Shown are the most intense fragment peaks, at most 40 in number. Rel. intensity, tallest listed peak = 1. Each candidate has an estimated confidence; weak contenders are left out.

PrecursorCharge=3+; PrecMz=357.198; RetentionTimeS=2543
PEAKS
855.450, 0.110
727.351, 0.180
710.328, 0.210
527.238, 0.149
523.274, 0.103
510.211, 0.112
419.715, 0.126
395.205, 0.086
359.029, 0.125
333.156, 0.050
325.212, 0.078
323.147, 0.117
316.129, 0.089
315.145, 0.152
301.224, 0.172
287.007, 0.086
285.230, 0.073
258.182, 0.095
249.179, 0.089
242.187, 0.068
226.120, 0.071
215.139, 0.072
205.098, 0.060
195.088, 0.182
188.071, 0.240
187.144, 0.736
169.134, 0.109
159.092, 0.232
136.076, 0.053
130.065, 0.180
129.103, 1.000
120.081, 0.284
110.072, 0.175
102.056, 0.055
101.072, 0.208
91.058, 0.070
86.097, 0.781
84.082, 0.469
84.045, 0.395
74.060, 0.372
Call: TIKSIGHQW
Assignment confidence: 99%
PTMs: none
Molecular formula: C49H76N14O13
Theoretical neutral mass: 1068.5716 Da
Share of listed intensity explained: 64%
Backbone bonds with an ion: 5 of 8
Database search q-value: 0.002
Taxon: Homo sapiens
Measured neutral mass: 1068.572 Da
Assigned peaks:
74.06: a_1
84.05: imm. Q-NH3
84.08: imm. K-NH3
86.10: imm. L/I
101.07: imm. Q
110.07: imm. H
159.09: imm. W
187.14: a_2
195.09: internal GH
205.10: y_1
215.14: b_2
242.19: internal IK
315.15: y_2-H2O
316.13: y_2-NH3
323.15: internal GHQ
333.16: y_2
395.21: internal SIGH
419.72: y_7-NH3(2+)
510.21: y_4-NH3
527.24: y_4
710.33: y_6-NH3
727.35: y_6
855.45: y_7

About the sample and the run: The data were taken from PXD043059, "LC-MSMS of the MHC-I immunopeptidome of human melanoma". Organism(s): Homo sapiens. Digestion enzyme: none used. Measurements were performed with orbitrap as the instrument.